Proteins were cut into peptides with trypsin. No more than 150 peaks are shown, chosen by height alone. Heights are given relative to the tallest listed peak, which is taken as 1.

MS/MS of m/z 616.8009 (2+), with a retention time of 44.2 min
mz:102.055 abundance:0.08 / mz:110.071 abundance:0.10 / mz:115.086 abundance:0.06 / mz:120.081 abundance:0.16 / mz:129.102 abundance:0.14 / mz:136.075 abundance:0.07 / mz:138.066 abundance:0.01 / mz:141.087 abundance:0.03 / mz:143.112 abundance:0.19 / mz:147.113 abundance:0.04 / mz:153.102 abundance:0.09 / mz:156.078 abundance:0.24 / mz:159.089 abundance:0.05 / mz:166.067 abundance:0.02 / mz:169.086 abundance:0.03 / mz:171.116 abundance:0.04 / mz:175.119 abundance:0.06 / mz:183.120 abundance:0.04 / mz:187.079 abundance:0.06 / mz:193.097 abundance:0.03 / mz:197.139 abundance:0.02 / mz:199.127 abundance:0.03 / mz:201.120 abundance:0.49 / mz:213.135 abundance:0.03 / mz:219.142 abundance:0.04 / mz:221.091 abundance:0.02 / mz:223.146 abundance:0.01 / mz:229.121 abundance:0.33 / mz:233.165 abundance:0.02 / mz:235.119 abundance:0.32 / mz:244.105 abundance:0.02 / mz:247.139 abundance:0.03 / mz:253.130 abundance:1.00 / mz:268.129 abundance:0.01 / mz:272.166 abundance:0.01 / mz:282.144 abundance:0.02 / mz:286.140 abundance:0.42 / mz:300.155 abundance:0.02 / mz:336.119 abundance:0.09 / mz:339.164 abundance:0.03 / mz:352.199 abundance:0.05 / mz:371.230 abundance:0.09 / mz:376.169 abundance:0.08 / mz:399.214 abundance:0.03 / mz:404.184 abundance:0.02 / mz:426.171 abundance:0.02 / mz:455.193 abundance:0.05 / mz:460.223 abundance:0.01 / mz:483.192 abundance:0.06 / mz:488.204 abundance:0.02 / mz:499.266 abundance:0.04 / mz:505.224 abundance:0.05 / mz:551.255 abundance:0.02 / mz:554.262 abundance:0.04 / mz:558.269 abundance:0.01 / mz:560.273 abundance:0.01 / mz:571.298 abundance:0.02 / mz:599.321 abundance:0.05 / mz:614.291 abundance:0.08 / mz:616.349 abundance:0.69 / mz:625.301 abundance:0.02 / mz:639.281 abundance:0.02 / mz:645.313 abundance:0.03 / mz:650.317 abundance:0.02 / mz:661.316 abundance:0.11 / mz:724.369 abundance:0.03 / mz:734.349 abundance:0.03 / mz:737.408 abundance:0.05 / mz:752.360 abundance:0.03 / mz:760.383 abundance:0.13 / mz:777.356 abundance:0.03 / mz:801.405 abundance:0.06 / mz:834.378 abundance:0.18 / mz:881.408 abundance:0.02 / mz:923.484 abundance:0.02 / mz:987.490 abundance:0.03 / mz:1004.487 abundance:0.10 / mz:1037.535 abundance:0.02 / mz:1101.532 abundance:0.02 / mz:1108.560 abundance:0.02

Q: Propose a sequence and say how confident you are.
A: VEGIGYDFVPH (99%)

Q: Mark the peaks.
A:
102.055,imm. E
110.071,imm. H
120.081,imm. F
136.075,imm. Y
138.066,y_1-H2O+
156.078,y_1+
193.097,int(GY-CO)
201.120,a_2+
221.091,int(GY)
229.121,b_2+
235.119,y_2-H2O+
253.130,y_2+
268.129,b_3-H2O+
282.144,int(EGI-H2O)
286.140,b_3+
300.155,int(EGI)
336.119,int(GYD)
352.199,y_3+
483.192,int(GYDF)
499.266,y_4+
558.269,y_10-H2O++
614.291,y_5+
777.356,y_6+
834.378,y_7+
881.408,b_8+
1004.487,y_9+

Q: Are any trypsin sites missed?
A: None were missed.